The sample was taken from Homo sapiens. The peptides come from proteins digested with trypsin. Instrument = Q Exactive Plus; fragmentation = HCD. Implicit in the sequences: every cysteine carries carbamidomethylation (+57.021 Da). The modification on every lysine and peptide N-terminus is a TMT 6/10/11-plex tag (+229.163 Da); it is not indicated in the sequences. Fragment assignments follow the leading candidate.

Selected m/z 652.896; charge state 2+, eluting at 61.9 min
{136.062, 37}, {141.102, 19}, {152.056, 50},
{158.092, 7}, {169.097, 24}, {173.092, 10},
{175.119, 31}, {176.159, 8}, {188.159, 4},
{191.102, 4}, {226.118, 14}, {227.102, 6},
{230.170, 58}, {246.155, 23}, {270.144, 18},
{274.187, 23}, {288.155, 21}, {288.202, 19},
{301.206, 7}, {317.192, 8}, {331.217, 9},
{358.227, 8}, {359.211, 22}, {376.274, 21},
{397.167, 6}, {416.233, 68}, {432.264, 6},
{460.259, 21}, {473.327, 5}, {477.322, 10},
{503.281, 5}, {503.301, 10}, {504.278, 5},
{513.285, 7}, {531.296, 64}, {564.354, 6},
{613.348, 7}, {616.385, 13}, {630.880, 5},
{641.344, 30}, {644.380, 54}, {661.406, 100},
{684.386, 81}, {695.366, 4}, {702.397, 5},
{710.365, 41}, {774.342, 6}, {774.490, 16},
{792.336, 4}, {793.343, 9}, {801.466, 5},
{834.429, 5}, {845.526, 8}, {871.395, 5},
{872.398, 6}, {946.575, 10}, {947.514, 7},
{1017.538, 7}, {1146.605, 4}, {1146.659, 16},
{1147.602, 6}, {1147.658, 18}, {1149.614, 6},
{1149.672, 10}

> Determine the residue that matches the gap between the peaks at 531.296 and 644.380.
Measured gap 113.084 versus residue mass 113.084: a match to leucine or isoleucine (L/I).

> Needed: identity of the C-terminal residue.
Lysine [K].

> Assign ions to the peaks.
y(1) +K at 376.274, y(2) +T at 477.322, y(3) +S at 564.354, y(4) +P at 661.406, y(5) +L at 774.490, y(6) +A at 845.526, y(7) +T at 946.575, b(1) +E at 359.211, b(2) +T at 460.259, b(3) +A at 531.296, b(4) +L at 644.380, b(3)-H2O at 513.285, a(1) at 331.217, a(2) at 432.264, a(3) at 503.301, a(4) at 616.385, cleaved tag at 230.170

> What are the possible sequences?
{"ETALPSTK": "near certain, 99%"}
Another precursor seems to contribute: QLSSGVSEIR/2 at m/z 652.87, with y(1) at 175.119, y(2) at 288.202, y(4) at 504.278, b(5) at 702.397, b(6) at 801.466, y(8) at 834.429, y(9) at 947.514, b(8) at 1017.538